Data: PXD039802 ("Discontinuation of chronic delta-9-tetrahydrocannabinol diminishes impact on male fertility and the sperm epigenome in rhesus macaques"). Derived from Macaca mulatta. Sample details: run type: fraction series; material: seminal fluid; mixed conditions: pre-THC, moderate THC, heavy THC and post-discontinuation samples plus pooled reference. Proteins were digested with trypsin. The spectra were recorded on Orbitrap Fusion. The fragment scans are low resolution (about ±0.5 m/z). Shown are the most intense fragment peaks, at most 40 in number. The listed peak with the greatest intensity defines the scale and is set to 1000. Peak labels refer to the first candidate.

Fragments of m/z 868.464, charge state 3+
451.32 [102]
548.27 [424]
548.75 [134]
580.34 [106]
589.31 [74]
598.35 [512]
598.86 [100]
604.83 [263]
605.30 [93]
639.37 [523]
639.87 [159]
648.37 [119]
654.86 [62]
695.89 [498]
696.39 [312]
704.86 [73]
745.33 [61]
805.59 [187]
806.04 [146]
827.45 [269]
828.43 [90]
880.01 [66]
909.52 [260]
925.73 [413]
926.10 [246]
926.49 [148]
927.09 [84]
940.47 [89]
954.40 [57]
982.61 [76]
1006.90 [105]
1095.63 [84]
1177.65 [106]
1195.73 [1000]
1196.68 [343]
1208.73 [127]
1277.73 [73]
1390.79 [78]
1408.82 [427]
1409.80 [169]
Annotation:
m/z 451.32: y1
m/z 580.34: y2
m/z 827.45: y4
m/z 940.47: y5
m/z 1195.73: y8
m/z 598.35: y8(2+)
m/z 654.86: y9(2+)
m/z 909.52: b5
m/z 1095.63: b6
m/z 1208.73: b7
m/z 604.83: b7(2+)
m/z 648.37: b8(2+)
m/z 1408.82: b9
m/z 704.86: b9(2+)
m/z 1177.65: y8-18
m/z 589.31: y8-18(2+)
m/z 745.33: b4-17
m/z 1277.73: b8-18
m/z 639.37: b8-18(2+)
m/z 1390.79: b9-18
m/z 695.89: b9-18(2+)
m/z 880.01: b13-18(2+)
m/z 828.43: y4+i
m/z 1196.68: y8+i
m/z 1409.80: b9+i
Interpretation: (tmtpro)-DVQDFWISLPGTLC(cam)SEK(tmtpro) 0.99
Modifications: a TMTpro tag on the N-terminus, carbamidomethylation on C14 and a TMTpro tag on K17
Molecular formula: C105[13C]14H185N23[15N]4O35S
Intensity explained: 68%
Precursor neutral mass: 2602.370 Da